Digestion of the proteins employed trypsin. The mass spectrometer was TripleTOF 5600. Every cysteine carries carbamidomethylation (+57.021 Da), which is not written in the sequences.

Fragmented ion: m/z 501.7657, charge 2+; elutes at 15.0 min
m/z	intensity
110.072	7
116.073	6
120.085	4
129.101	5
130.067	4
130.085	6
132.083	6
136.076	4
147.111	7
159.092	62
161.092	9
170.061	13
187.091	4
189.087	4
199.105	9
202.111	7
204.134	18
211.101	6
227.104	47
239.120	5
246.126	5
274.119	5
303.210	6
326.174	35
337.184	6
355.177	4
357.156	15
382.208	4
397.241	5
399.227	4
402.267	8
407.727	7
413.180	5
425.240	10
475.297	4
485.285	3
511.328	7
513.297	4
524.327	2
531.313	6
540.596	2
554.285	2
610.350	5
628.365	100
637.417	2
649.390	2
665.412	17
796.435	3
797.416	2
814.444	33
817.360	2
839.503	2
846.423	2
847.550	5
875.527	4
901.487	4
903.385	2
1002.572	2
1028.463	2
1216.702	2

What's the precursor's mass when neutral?
1001.517 Da, i.e. (m/z − 1.00728) × 2.

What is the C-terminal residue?
That is lysine (K).

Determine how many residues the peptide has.
It has 9 residues.

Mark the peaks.
y1-H2O	129.101
y1-NH3	130.085
y1	147.111
W immonium	159.092
a2	161.092
b2	189.087
internal PE-CO	199.105
y2	204.134
internal PE	227.104
internal SW-CO	246.126
internal SW	274.119
b3-H2O	357.156
y4	402.267
y7 2+	407.727
internal WPE	413.180
internal PEVV	425.240
y5-H2O	513.297
y5	531.313
y6-H2O	610.350
y6	628.365
y7-H2O	796.435
y7-NH3	797.416
y7	814.444
y8	901.487

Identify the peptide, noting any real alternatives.
* TSWPEVVGK: confident

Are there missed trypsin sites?
The peptide contains none.

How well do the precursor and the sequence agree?
The m/z should be 501.7664 in theory, so the error is -1.3 ppm.

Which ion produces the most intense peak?
The signal at m/z 628.365 corresponds to y6, namely the last 6 residues (PEVVGK), charge 1+.